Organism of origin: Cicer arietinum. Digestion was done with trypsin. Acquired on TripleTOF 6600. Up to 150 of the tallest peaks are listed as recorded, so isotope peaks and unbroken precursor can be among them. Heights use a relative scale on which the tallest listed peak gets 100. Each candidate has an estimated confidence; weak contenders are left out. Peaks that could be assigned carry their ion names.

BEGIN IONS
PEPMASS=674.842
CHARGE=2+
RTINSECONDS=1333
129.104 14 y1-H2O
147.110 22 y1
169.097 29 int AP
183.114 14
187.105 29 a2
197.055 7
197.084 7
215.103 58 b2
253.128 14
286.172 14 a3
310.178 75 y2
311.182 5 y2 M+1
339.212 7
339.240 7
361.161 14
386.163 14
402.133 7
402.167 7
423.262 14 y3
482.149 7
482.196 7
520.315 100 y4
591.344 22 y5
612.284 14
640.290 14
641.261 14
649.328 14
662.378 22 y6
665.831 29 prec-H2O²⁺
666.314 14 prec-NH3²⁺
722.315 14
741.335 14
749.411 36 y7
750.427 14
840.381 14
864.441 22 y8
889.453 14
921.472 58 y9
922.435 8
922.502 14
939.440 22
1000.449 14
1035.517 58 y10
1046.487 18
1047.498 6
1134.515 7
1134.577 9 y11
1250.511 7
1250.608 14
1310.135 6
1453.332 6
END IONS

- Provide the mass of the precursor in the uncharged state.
  That works out to 1347.669 Da: (m/z − 1.00728) × 2.

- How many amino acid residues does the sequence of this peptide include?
  Number of residues: 13.

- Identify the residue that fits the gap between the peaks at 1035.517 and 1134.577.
  Between the peaks lies a gap of 99.060, matching valine (V), for which the residue mass is 99.068.

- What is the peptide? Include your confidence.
  VDVNGDSAAPIYK
Estimated confidence: near certain, 99%

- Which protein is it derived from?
  Glutathione peroxidase (LOC101488996, A0A1S2YEV0), residues 177 to 189.

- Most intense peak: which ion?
  That peak, m/z 520.315, is y4: the last 4 residues (PIYK), charge 1+.